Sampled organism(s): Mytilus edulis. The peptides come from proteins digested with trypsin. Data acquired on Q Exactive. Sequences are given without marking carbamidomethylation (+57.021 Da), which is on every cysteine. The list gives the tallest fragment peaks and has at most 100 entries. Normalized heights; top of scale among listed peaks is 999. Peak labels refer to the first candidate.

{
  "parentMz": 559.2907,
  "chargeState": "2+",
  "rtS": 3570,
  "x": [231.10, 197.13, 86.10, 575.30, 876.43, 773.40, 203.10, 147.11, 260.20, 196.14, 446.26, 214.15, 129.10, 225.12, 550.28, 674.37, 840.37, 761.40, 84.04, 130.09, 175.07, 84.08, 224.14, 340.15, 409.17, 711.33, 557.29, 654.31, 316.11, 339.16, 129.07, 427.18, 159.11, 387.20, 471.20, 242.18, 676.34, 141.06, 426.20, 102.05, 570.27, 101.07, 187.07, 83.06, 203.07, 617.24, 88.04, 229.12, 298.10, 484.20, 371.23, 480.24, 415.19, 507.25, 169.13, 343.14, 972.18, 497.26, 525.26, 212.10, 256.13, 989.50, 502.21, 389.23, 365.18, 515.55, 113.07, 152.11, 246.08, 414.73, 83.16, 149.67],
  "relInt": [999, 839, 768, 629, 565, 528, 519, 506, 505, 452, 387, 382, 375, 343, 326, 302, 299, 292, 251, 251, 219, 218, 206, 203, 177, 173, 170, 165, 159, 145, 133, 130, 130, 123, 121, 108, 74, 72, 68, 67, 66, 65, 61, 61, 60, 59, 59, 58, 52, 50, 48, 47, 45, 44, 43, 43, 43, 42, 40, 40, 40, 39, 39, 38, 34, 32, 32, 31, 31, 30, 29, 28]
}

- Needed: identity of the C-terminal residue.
  Lysine [K].

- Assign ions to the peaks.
  147.11 = y1+ | 260.20 = y2+ | 389.23 = y3+ | 446.26 = y4+ | 575.30 = y5+ | 674.37 = y6+ | 761.40 = y7+ | 876.43 = y8+ | 989.50 = y9+ | 129.10 = y1-H2O+ | 130.09 = y1-NH3+ | 242.18 = y2-H2O+ | 371.23 = y3-H2O+ | 557.29 = y5-H2O+ | 224.14 = b2-H2O+ | 225.12 = b2-NH3+ | 339.16 = b3-H2O+ | 340.15 = b3-NH3+ | 426.20 = b4-H2O+ | 427.18 = b4-NH3+ | 525.26 = b5-H2O+ | 654.31 = b6-H2O+ | 711.33 = b7-H2O+ | 840.37 = b8-H2O+ | 101.07 = a1+ | 214.15 = a2+ | 550.28 = precursor-H2O++ | 175.07 = DS-CO internal | 187.07 = EG internal | 203.07 = DS internal | 229.12 = LD internal | 298.10 = EGE-H2O internal | 316.11 = EGE internal | 84.04 = imm(E-H2O) | 84.08 = imm(K-NH3) | 86.10 = imm(L/I) | 88.04 = imm(D) | 102.05 = imm(E)

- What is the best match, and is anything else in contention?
  QLDSVEGELK (prob. 0.99)

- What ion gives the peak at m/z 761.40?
  Ion: y7+. m/z: 761.40. Corresponds to the last 7 residues (SVEGELK), charge 1+.

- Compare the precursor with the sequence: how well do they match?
  Calculated m/z: 559.2904; error: +0.5 ppm.

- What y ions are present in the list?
  y1, y2, y3, y4, y5, y6, y7, y8 and y9.